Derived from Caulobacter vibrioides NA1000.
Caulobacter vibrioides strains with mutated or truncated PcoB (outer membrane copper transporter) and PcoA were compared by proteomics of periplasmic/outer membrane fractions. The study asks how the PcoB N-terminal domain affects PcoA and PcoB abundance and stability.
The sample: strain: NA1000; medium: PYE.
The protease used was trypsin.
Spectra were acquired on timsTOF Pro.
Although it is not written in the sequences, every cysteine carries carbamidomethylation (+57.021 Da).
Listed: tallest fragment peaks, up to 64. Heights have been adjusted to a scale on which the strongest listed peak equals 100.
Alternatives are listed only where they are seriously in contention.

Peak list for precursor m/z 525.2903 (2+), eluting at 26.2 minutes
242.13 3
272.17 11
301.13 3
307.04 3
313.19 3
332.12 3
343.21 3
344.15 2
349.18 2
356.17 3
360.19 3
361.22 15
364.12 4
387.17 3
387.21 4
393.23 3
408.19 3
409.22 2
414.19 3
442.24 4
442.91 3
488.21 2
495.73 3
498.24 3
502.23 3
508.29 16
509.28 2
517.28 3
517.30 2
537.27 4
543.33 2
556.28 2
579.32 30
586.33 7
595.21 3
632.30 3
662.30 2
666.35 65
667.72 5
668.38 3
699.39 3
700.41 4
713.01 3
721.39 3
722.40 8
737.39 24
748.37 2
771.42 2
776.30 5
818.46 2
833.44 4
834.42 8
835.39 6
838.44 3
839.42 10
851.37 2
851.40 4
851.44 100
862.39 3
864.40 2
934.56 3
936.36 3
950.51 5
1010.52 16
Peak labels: 361.22 [y3 +VSR], 508.29 [y4 +F], 579.32 [y5 +A], 666.35 [y6 +S], 737.39 [y7 +A], 851.44 [y8 +N], 950.51 [y9 +V], 313.19 [b3 +VVN], 343.21 [y3-H2O], 360.19 [y7-H2O^2], 833.44 [y8-H2O], 834.42 [y8-NH3], 344.15 [int(NASA)]
Proposed sequence: VVNASAFVSR - confident, 99%
Modifications: none | Elemental formula: C46H76N14O14 | Calculated mass: 1048.5665 Da | Explained intensity: 59% | Bonds covered: 7 of 9 | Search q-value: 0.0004 | Protein: TonB dependent receptor (CCNA_02743, A0A0H3C9W4) | Organism: Caulobacter vibrioides | Neutral mass: 1048.566 Da | Order taken from the database: V8-R10